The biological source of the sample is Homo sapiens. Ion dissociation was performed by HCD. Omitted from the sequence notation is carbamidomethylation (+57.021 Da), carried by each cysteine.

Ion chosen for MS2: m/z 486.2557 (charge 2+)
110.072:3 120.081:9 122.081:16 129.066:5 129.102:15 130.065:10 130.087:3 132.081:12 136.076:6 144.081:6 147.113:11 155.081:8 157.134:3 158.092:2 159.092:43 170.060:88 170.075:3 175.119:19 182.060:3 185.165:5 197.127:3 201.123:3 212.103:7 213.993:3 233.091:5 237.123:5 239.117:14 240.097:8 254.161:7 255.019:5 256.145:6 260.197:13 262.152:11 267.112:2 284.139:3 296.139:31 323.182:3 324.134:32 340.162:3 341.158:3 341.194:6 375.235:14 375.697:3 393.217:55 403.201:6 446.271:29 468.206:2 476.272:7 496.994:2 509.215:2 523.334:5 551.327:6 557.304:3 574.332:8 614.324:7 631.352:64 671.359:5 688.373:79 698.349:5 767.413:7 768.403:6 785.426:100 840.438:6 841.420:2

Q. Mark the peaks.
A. 175.12 (y1), 262.15 (y2), 375.24 (y3), 446.27 (y4), 574.33 (y5), 631.35 (y6), 688.37 (y7), 785.43 (y8), 393.22 (y8^2+), 284.14 (b2), 341.16 (b3), 158.09 (y1-NH3), 557.30 (y5-NH3), 614.32 (y6-NH3), 767.41 (y8-H2O), 768.40 (y8-NH3), 509.22 (b5-NH3), 256.15 (a2), 155.08 (internal-PG), 201.12 (internal-LS), 212.10 (internal-PGG), 340.16 (internal-PGGQ), 159.09 (immonium W)

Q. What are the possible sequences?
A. WPGGQALSR (99%)

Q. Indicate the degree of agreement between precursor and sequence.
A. From the calculated m/z, 486.2565, an error of -1.7 ppm follows.